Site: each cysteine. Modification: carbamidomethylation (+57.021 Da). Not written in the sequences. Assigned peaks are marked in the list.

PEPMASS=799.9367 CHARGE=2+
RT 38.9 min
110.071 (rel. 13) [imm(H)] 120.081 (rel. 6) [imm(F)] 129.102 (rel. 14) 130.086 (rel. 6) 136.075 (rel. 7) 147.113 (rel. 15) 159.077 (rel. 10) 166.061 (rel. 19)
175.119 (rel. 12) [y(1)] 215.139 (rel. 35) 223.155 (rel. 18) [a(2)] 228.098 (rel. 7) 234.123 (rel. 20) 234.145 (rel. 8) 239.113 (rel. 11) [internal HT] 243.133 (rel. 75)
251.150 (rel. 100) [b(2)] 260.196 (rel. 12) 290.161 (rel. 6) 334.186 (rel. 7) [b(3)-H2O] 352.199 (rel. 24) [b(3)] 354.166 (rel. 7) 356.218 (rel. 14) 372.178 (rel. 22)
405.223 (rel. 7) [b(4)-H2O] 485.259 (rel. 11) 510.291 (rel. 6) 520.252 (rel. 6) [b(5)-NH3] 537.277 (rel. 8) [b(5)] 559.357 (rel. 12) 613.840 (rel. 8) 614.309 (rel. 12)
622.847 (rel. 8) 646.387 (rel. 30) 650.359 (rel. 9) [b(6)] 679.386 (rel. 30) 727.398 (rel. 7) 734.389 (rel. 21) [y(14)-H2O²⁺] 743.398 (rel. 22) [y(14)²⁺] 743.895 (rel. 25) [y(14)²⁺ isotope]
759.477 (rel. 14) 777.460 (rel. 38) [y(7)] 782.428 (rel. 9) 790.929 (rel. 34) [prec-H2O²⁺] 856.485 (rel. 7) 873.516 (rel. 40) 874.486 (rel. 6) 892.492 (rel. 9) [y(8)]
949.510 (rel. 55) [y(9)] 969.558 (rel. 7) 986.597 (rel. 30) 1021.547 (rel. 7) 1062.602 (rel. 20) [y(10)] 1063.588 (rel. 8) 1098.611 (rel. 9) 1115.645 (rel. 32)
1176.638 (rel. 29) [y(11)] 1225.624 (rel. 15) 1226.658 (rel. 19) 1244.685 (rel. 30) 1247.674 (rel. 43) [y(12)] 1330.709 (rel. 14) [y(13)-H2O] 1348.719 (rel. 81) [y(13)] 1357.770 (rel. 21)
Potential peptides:
- LHTANLGDSGFLVVR [0.99]
Molecular formula: C71H115N21O21
Mass error: +0.8 ppm
Share of listed intensity explained: 48%

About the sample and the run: Fragmented by HCD. The sample consists of synthetic peptides.